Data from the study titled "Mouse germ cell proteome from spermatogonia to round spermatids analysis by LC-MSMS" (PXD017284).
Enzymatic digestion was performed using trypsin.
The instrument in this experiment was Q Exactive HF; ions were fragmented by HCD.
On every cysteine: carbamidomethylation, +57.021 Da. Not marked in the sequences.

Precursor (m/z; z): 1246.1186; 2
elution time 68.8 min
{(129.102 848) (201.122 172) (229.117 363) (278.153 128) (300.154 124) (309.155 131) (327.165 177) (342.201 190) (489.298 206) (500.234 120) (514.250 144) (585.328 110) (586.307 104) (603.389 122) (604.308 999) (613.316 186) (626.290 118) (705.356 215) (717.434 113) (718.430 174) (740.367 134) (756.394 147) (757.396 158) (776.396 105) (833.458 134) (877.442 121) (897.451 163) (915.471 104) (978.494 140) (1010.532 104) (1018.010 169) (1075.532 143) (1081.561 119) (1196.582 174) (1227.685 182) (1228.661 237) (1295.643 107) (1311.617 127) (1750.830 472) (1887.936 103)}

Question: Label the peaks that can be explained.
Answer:
ion	m/z
y2+ +MK	278.153
y5+ +PTQ	604.308
y6+ +T	705.356
y7+ +A	776.396
y8+ +T	877.442
y9+ +T	978.494
y11+ +FA	1196.582
y12+ +D	1311.617
y16+	1750.830
y19++ +GVK	1018.010
y20++ +N(+0.98)	1075.532
b2+ +DL	229.117
b3+ +L	342.201
b5+ +N(+0.98)G	514.250
b6+ +V	613.316
b10+	1081.561
b12+ +VD	1295.643
b18+	1887.936
y1-H2O+	129.102
y5-H2O+	586.307
a2+	201.122
int(TPT)	300.154
int(PTQ-H2O)	309.155
int(PTQ)	327.165

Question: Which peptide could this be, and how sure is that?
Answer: DLLN(+0.98)GVKPQDVDFATTATPTQMK, almost certain, 99%